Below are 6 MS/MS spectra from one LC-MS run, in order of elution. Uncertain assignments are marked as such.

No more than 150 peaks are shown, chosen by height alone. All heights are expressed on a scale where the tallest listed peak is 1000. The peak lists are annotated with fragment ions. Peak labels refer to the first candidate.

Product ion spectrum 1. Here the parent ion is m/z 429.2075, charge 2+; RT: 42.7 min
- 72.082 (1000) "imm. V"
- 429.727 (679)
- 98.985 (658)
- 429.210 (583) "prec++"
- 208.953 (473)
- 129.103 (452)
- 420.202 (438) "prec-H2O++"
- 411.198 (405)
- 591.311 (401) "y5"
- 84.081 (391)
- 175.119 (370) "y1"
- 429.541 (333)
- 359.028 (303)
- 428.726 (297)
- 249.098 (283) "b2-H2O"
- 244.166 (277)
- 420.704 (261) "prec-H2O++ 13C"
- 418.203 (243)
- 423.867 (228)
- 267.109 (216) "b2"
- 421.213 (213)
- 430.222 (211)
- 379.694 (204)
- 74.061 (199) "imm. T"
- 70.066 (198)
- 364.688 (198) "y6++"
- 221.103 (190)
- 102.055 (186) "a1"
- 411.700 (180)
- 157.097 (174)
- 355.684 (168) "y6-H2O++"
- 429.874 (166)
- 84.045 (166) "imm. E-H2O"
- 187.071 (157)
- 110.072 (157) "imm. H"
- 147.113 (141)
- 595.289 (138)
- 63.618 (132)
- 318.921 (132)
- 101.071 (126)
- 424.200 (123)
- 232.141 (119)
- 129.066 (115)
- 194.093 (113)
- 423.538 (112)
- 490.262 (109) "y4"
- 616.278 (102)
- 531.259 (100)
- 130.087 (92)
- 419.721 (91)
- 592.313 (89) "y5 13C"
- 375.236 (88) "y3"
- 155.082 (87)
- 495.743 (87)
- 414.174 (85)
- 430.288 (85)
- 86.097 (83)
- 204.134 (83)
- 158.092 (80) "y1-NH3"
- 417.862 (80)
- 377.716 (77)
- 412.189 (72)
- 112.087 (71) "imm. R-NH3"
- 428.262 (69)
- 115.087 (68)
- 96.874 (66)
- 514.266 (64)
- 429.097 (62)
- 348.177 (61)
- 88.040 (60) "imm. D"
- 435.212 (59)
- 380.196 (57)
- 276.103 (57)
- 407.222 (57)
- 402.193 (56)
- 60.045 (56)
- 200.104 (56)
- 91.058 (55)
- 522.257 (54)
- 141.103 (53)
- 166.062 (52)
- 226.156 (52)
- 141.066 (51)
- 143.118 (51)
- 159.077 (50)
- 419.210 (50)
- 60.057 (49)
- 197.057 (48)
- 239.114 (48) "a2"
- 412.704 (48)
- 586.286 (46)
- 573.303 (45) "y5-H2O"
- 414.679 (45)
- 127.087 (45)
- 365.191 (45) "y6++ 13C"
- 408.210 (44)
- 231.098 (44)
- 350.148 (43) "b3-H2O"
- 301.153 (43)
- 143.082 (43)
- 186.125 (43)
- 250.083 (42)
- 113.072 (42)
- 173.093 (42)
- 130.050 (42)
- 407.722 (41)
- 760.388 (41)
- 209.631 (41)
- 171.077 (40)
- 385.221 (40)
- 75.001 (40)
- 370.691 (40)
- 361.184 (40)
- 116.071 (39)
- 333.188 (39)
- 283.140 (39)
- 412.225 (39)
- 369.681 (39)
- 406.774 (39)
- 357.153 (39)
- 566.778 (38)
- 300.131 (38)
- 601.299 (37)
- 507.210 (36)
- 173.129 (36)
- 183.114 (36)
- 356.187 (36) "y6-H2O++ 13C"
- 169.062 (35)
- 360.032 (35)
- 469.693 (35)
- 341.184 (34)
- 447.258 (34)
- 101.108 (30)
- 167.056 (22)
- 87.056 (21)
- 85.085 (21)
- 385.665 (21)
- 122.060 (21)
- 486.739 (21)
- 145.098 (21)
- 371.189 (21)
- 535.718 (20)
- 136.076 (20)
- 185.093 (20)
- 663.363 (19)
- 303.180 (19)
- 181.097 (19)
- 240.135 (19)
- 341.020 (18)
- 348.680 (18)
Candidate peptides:
1) EHTDTVR, fairly confident, 85%

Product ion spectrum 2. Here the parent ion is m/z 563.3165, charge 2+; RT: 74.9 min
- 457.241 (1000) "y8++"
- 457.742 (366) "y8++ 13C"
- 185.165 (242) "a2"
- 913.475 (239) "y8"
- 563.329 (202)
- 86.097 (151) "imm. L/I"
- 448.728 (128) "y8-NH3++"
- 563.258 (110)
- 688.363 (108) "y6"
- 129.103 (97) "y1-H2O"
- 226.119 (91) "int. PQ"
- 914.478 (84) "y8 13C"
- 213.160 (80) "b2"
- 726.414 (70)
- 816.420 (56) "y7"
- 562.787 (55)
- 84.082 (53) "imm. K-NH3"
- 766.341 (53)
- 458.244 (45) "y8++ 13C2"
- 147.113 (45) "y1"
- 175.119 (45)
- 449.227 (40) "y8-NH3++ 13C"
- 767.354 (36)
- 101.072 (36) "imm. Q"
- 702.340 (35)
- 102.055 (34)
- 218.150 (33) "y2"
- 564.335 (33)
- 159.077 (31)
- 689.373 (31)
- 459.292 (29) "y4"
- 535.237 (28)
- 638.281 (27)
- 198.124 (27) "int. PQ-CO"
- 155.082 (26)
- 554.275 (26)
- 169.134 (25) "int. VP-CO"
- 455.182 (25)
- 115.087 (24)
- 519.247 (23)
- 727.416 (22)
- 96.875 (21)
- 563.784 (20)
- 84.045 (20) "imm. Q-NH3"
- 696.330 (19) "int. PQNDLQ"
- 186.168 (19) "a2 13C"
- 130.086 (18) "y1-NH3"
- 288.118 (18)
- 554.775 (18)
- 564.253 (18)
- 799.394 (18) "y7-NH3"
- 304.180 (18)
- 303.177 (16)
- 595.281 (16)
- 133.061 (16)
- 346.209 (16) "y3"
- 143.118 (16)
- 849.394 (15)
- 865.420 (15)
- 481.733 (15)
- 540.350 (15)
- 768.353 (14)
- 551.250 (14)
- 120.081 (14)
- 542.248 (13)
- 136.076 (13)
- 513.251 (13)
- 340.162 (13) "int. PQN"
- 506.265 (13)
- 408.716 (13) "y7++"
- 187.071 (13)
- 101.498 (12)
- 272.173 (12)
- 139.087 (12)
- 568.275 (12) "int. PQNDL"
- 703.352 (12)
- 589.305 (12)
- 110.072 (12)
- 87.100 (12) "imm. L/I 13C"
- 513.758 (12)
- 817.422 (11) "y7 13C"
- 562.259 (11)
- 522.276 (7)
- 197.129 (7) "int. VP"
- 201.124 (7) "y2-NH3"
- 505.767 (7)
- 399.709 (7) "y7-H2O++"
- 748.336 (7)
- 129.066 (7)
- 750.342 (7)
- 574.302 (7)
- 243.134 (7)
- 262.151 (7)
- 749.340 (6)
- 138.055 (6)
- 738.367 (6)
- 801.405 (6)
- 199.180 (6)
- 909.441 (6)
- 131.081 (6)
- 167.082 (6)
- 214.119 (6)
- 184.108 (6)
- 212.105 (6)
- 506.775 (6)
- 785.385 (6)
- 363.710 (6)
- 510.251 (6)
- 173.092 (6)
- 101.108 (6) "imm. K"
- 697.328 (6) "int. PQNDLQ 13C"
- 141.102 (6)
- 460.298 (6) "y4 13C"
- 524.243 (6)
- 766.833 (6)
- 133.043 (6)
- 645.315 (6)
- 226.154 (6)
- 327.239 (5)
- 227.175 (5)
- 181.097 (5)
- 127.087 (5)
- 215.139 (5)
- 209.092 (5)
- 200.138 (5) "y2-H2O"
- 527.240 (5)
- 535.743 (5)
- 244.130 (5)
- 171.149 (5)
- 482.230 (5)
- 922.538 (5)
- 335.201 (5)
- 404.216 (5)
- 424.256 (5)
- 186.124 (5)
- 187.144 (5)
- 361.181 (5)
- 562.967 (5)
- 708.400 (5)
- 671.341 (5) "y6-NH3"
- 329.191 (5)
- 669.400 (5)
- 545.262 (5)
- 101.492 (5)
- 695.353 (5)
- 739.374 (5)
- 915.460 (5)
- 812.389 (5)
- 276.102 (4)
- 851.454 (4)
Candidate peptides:
1) LVPQNDLQAK, fairly confident, 95%

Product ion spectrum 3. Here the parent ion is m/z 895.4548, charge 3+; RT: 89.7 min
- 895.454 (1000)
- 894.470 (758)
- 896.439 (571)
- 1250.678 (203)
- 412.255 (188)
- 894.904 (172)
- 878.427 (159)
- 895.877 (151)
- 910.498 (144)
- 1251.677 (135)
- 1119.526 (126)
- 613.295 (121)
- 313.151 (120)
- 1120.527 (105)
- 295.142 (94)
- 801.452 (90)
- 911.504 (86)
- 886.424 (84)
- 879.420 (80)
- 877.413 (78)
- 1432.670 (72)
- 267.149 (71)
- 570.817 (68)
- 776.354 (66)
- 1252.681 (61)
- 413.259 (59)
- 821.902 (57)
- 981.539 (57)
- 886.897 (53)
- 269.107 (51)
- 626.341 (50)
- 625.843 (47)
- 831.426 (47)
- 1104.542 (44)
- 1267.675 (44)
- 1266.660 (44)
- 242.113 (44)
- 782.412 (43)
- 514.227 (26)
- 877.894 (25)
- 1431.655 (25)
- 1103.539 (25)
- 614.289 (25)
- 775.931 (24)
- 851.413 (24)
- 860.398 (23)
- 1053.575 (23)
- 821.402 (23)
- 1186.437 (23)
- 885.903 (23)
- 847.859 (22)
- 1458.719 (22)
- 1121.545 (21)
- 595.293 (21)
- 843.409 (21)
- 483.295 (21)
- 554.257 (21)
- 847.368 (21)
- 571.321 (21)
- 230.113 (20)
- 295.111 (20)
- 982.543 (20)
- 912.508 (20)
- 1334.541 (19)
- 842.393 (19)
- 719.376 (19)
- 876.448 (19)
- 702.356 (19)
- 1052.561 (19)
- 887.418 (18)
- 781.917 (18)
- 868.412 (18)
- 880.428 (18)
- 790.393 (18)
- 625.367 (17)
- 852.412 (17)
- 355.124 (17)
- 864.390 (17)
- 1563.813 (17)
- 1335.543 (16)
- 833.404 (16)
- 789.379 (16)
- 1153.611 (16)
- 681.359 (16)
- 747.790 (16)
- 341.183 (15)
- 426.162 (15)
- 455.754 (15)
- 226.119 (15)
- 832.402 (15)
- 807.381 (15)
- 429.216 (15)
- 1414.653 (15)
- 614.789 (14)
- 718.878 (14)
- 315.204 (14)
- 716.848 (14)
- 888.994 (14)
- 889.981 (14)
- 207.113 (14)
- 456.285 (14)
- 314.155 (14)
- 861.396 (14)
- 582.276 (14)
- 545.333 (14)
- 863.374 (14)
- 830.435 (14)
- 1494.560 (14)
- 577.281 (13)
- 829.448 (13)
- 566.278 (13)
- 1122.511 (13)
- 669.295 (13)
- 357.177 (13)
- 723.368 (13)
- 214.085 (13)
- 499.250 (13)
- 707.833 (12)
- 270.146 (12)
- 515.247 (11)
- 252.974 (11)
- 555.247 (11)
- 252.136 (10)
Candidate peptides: none found

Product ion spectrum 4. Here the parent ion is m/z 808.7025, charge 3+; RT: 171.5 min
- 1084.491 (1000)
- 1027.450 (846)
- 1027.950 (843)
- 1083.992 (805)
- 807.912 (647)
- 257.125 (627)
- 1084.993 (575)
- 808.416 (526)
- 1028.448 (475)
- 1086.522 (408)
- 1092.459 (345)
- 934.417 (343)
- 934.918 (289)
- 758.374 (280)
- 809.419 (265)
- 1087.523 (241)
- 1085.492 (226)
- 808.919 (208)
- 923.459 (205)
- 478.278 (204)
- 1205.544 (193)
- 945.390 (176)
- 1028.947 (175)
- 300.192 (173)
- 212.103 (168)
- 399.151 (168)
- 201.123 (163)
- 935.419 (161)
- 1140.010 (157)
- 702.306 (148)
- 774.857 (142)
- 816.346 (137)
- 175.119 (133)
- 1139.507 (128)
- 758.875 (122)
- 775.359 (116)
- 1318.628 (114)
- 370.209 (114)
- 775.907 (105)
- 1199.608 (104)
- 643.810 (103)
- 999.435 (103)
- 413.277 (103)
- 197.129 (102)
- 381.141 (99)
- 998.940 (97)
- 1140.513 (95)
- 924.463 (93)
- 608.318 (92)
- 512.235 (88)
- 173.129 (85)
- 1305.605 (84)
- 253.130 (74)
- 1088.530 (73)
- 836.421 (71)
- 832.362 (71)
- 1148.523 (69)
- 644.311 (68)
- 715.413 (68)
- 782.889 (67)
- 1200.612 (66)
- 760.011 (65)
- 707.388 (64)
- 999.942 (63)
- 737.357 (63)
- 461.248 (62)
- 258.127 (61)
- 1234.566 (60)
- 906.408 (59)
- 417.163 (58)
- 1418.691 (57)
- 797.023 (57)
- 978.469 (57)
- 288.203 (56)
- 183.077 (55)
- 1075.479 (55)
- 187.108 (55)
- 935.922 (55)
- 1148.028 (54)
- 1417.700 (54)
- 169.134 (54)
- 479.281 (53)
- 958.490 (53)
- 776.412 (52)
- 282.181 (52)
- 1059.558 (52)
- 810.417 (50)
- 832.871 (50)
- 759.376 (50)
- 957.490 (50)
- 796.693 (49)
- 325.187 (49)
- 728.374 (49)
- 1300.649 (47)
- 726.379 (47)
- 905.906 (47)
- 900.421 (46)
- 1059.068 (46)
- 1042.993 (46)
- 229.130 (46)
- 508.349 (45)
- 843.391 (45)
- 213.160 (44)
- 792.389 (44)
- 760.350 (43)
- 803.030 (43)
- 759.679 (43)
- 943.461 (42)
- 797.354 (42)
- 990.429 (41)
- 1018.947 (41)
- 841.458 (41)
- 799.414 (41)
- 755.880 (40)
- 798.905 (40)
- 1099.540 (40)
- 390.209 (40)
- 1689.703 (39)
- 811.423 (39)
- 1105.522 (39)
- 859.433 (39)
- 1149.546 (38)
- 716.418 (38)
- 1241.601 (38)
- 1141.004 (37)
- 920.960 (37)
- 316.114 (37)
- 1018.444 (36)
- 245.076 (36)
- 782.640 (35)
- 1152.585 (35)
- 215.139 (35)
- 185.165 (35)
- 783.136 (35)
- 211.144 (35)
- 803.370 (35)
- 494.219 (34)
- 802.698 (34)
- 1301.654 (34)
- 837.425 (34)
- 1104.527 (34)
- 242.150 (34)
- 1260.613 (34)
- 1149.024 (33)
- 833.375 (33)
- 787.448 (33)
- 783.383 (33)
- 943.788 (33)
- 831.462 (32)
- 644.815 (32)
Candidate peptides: unassigned

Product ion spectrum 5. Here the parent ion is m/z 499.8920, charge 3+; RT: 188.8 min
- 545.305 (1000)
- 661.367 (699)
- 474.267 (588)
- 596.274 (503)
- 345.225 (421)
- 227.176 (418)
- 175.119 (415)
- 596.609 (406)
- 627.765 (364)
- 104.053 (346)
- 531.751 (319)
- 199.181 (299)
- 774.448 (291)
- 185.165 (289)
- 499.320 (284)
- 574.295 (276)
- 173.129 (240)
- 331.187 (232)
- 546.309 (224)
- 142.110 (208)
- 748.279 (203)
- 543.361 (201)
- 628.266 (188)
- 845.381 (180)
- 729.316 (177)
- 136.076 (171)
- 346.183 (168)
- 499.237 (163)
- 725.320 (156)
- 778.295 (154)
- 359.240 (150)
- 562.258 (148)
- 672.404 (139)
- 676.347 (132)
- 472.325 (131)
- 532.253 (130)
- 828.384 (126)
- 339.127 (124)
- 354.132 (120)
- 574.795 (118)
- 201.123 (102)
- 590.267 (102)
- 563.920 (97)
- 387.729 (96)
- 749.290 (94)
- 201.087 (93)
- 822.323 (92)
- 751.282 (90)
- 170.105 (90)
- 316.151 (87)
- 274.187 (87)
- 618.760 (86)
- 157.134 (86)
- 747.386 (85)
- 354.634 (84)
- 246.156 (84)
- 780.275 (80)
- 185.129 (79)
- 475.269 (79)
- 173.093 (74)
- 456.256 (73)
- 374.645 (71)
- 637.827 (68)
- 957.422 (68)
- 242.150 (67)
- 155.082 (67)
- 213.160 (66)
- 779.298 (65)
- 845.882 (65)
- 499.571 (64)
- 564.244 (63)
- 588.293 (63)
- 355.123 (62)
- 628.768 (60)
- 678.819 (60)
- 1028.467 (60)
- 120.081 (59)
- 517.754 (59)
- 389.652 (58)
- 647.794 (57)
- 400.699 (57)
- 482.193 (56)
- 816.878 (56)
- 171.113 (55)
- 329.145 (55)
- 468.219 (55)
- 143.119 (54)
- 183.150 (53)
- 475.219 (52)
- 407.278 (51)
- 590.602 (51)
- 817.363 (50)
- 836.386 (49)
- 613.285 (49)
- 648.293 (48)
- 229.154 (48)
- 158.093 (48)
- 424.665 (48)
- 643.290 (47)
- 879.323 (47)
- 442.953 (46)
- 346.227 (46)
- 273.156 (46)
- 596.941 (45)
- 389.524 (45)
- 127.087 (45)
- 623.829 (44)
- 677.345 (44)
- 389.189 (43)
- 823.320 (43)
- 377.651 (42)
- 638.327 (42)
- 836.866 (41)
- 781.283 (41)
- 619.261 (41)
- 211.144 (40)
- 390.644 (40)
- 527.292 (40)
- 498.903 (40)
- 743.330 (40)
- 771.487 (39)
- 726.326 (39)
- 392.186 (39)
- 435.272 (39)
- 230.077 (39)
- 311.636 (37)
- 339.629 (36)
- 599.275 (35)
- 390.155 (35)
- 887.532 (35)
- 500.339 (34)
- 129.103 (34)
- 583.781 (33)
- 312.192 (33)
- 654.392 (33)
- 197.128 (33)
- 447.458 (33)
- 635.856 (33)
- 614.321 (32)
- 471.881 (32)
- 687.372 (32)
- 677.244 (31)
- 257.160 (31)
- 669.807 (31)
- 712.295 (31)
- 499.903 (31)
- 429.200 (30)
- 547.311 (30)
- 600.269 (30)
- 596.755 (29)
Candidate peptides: none found
Seems to contain ions of: DNVRDEVEALLAR [z=3] - y1 175.119, b2 230.077, y2 246.156, b3 329.145, y3 359.240, y4 472.325, y5 543.361, b5 600.269, y6 672.404, b6 729.316, b7 828.384, b8 957.422, b9 1028.467

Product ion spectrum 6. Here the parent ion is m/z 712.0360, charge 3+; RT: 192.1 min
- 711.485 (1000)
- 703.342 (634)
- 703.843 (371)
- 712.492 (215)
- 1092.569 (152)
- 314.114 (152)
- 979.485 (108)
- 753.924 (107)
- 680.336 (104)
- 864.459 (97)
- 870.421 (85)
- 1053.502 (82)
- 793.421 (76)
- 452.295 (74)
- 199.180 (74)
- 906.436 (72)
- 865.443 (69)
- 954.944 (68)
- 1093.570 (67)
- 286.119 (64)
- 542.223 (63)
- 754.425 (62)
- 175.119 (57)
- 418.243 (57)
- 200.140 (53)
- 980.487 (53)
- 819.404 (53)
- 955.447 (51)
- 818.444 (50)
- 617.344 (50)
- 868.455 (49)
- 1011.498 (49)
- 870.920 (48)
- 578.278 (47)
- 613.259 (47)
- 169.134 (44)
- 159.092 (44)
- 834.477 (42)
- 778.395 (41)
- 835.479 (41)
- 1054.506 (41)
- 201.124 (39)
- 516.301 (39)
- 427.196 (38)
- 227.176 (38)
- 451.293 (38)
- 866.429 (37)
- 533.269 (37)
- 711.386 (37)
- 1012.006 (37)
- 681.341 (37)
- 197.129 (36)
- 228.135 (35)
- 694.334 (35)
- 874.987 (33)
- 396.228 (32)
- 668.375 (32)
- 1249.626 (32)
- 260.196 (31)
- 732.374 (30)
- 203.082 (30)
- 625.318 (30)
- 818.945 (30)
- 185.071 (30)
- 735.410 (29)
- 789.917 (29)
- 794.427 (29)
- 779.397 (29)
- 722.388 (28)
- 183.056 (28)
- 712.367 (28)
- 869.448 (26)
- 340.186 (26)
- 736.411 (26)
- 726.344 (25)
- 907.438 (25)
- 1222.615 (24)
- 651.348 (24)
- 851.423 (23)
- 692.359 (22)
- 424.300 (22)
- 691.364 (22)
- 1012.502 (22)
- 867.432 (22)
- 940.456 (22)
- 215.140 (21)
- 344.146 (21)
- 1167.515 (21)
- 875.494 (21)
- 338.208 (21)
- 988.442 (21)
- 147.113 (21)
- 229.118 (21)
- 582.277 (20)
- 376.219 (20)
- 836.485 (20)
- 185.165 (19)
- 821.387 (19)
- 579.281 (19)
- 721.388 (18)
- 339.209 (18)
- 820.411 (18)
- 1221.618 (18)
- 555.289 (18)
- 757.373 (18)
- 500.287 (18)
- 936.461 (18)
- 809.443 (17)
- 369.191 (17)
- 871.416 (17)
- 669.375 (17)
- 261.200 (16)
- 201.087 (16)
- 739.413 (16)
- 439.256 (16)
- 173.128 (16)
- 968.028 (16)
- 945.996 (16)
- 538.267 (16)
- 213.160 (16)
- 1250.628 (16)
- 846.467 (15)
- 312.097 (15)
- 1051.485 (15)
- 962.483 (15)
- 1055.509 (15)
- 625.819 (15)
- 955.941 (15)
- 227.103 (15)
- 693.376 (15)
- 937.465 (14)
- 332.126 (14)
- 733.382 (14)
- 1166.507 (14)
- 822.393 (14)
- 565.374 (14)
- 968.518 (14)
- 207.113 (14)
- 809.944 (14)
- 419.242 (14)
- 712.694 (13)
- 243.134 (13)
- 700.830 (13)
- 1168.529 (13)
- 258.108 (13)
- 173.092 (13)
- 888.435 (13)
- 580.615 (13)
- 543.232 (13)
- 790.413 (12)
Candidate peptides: unknown

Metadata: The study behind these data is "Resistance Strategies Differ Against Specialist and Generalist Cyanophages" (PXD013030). Sample conditions: organism: Synechococcus; treatment: cyanophage infection. Proteins were subjected to digestion with trypsin. Mass spectrometer Q Exactive, fragmentation HCD.